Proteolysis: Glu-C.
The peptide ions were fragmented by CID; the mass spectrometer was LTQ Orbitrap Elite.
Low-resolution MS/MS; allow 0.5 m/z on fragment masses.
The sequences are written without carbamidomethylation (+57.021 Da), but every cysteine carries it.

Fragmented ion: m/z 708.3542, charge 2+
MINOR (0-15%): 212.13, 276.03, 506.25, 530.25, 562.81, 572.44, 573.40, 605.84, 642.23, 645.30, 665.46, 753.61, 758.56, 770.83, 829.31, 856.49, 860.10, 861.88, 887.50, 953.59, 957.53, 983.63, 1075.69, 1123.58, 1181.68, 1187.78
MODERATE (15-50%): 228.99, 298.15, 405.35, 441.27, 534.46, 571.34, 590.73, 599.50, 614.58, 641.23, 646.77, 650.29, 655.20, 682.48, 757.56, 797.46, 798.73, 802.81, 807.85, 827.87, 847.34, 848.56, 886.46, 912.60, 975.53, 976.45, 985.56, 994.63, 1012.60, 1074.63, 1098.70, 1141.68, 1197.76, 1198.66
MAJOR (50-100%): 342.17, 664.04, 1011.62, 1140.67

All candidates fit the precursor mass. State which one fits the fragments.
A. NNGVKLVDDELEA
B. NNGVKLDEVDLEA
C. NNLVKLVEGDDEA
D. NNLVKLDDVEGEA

NNLVKLDDVEGEA, candidate D. How many b and y ions does each candidate match? 5 for A, 5 for B, 12 for C and 18 for D.

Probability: 0.99
Fragment matches:
* 664.04 = b12²⁺
* 342.17 = b3
* 1140.67 = b10
* 1011.62 = b9
* 975.53 = y9
* 441.27 = b4
* 1074.63 = y10
* 847.34 = y8
* 797.46 = b7
* 1197.76 = b11
* 1141.68 = b10 isotope
* 1012.60 = b9 isotope
* 599.50 = b11²⁺
* 1198.66 = b11 isotope
* 228.99 = b2
* 682.48 = b6
* 994.63 = b9-NH3
* 912.60 = b8
* 405.35 = y4
* 976.45 = y9 isotope
* 665.46 = b6-NH3
* 1187.78 = y11
* 276.03 = y3
* 1075.69 = y10 isotope
* 957.53 = y9-H2O
* 983.63 = a9
* 1123.58 = b10-NH3
* 212.13 = b2-NH3